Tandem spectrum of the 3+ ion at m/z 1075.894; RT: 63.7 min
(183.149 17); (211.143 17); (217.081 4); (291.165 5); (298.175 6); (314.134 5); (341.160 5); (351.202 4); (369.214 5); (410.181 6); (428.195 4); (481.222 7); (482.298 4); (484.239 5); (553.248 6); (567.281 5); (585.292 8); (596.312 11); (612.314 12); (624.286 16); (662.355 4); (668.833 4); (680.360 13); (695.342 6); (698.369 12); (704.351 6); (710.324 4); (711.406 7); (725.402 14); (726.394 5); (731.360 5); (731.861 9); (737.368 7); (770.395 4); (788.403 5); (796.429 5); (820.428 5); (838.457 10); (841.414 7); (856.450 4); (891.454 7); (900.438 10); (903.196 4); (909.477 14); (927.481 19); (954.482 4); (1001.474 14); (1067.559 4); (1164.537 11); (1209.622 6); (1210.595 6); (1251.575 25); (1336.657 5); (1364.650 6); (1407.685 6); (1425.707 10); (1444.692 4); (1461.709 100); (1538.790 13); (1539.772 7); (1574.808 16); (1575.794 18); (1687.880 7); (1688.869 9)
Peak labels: y3 +GSK (291.165), y5 +MM (553.248), y6 +A (624.286), y7 +I (737.368), y8 +Y (900.438), y9 +T (1001.474), y10 +Y (1164.537), y11 +S (1251.575), y12 +I (1364.650), y13 +P (1461.709), y13²⁺ (731.360), y14 +L (1574.808), y15 +I (1687.880), b2 +SE (217.081), b3 +P (314.134), b5 +LG (484.239), b6 +T (585.292), b7 +I (698.369), b9 +SA (856.450), b10 +A (927.481), b12 +PW (1210.595), b15 +GSA (1425.707), b16 +L (1538.790), y13-NH3 (1444.692), b6-H2O (567.281), b7-H2O (680.360), b10-H2O (909.477), b14-H2O (1336.657), b15-H2O (1407.685), internal PL-CO (183.149), internal PL (211.143), internal PIS (298.175), internal PWG (341.160), internal PLGT (369.214), internal PWGS (428.195), internal PLGTI (482.298), internal PWGSAL (612.314), y15 isotope (1688.869)
Likeliest peptide: SEPLGTISAAPWGSALILPISYTYIAMMGSK
Est. probability: 99%
Modifications: none
Monoisotopic mass: 3224.6501 Da
Bonds covered: 21 of 30
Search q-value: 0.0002
Precursor neutral mass: 3224.660 Da
Order not shown by the fragments: S1-E2, L4-G5, S8-A9, P11-W12, G13-A15, G29-K31

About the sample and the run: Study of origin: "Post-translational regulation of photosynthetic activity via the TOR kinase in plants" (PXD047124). Sample: Nicotiana benthamiana. Experimental condition: material: leaf; treatment: AZD-8055 (TOR inhibitor); dose: 10 µM. Digest: trypsin. The fragmentation method was HCD, and the measurements were made on Q Exactive.